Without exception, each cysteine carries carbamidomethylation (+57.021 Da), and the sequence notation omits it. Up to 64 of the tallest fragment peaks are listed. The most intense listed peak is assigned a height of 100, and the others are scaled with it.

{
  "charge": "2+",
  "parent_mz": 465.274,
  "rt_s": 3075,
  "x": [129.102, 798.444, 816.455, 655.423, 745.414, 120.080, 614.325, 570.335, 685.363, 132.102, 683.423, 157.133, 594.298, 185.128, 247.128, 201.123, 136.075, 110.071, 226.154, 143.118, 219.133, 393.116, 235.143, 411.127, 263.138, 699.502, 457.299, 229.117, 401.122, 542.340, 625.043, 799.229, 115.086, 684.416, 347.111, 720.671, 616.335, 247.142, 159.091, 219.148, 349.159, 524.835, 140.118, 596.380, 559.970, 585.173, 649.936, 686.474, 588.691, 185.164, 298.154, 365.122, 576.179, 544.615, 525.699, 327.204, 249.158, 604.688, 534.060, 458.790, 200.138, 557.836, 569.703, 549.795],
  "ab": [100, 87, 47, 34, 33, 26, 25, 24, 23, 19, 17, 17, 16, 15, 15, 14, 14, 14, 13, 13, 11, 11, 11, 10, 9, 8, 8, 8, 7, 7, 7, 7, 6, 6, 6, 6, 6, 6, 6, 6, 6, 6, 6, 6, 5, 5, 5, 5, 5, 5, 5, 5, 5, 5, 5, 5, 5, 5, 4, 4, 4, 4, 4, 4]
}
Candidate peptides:
#1 IATRAGLDL | tentative
#2 LAARASLDL | doubtful
#3 IARQTIDL | doubtful
Observed mass: 928.533 Da
Peaks accounted for under the best match: 132.102 is y1; 157.133 is a2; 185.128 is b2; 229.117 is y2-18; 247.128 is y2; 542.340 is a6; 570.335 is b6; 655.423 is a7; 683.423 is b7; 745.414 is y7; 798.444 is b8; 816.455 is y8

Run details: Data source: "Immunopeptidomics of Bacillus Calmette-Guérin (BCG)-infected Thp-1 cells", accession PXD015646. Sample details: organism: Homo sapiens infected with Mycobacterium bovis BCG; strain: THP-1; material: macrophage-like cells (PMA-differentiated); treatment: infection with BCG-GFP; extract: HLA class I-bound peptides (W6/32 immunoprecipitation); fraction: pooled odd HPLC fractions. Keep in mind that nobody digested this sample with a protease before measuring it. For these measurements the instrument was Orbitrap Fusion Lumos.